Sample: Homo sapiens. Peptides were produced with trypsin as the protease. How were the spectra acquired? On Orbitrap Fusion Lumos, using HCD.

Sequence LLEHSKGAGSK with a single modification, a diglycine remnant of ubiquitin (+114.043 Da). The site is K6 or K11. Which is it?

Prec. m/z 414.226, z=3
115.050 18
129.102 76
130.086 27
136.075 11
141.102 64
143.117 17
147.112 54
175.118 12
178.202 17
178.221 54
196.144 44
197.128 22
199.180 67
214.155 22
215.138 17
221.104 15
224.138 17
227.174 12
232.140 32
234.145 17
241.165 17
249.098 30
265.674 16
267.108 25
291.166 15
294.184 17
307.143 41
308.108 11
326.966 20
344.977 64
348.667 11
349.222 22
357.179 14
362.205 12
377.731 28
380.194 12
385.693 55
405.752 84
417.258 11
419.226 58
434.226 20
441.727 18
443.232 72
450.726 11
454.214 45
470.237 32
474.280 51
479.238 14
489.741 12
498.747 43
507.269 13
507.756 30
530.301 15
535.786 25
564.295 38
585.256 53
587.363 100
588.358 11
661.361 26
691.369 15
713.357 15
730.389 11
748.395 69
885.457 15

Site assignment: K6 (LLEHSK[+114.0429]GAGSK). Modification at K6 explains y1+ at 147.112, y2+ at 234.145 and y5+ at 419.226; modification at K11 does not.

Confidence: 99%
Peaks accounted for: 147.112 y1+; 234.145 y2+; 291.166 y3+; 362.205 y4+; 419.226 y5+; 661.361 y6+; 748.395 y7+; 885.457 y8+; 443.232 y8++; 507.756 y9++; 564.295 y10++; 227.174 b2+; 129.102 y1-H2O+; 130.086 y1-NH3+; 730.389 y7-H2O+; 434.226 y8-H2O++; 498.747 y9-H2O++; 199.180 a2+; 380.194 internal LEH